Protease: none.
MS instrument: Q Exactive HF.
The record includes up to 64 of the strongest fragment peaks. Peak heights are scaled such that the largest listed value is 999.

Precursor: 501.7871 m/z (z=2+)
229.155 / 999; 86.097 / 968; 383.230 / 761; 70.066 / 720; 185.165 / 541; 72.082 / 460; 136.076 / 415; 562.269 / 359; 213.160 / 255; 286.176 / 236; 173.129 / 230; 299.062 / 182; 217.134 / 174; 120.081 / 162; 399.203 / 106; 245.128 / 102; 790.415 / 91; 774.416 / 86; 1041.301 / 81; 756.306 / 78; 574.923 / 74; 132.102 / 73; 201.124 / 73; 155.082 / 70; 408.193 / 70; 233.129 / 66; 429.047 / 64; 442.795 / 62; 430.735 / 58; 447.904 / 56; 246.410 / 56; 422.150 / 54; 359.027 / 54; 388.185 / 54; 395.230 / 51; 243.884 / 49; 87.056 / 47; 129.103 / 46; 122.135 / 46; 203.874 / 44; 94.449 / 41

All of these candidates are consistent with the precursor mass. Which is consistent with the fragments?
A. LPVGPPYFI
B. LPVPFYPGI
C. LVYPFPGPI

The peptide is LVYPFPGPI (C). Ion matches (b and y): 1 for A, 2 for B and 7 for C.

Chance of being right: 0.99
Assignments: y1 at 132.102, y2 at 229.155, y3 at 286.176, y4 at 383.230, y7 at 790.415, b2 at 213.160, b7 at 774.416, a2 at 185.165, int PG at 155.082, int PF-CO at 217.134, int PF at 245.128, int PFPG at 399.203, int YPF at 408.193, Imm-P at 70.066, Imm-V at 72.082, Imm-L/I at 86.097, Imm-F at 120.081, Imm-Y at 136.076